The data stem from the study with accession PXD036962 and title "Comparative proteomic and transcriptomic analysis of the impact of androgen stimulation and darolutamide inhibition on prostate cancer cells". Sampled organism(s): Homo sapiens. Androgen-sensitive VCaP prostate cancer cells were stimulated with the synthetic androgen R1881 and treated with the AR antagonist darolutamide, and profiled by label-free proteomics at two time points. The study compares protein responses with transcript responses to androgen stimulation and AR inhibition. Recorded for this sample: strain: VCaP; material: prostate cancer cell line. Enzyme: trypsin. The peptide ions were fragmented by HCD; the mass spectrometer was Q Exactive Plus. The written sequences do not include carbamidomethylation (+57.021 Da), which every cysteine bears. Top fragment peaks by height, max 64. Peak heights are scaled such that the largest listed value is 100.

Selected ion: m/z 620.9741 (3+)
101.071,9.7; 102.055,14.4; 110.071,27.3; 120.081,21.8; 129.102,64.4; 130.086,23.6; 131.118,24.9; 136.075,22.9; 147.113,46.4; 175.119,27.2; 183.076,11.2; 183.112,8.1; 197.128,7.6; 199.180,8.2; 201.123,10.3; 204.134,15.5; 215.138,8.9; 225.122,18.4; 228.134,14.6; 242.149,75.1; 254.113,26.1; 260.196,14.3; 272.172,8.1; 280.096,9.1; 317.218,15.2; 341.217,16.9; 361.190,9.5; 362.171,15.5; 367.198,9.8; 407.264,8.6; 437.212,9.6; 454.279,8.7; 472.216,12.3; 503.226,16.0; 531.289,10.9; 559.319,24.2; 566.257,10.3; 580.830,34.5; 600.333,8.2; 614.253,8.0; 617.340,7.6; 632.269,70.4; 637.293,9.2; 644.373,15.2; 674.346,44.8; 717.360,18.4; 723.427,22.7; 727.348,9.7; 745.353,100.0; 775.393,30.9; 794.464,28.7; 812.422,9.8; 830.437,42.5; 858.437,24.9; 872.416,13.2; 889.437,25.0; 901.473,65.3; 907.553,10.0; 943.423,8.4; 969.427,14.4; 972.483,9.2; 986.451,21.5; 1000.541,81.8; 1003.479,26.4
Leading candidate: KGGEMEILNNTDNQGIK - 0.99
Mods: none | Formula: C76H129N23O29S | Calculated mass: 1859.9047 Da | Backbone bonds with an ion: 11 of 16 | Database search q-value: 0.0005 | Source protein: Ras GTPase-activating-like protein IQGAP2 (IQGAP2, Q13576) | Location: 856-872 | Precursor neutral mass: 1859.900 Da | Order not shown by the fragments: K1-M5, N13-Q14
Explained peaks: 101.071 immonium Q | 102.055 immonium E | 129.102 y1-H2O | 130.086 y1-NH3 | 147.113 y1 | 260.196 y2 | 317.218 y3 | 503.226 b5 | 559.319 y5 | 614.253 b6-H2O | 632.269 b6 | 674.346 y6 | 717.360 a7 | 727.348 b7-H2O | 745.353 b7 | 775.393 y7 | 858.437 b8 | 872.416 y8-NH3 | 889.437 y8 | 972.483 b9 | 986.451 y9-NH3 | 1003.479 y9
Probably co-isolated: LQVAGEITTGPR, 2+, precursor 621.35. Ions: 175.119 y1 | 242.149 b2 | 272.172 y2 | 341.217 b3 | 531.289 y5 | 644.373 y6 | 830.437 y8 | 901.473 y9 | 1000.541 y10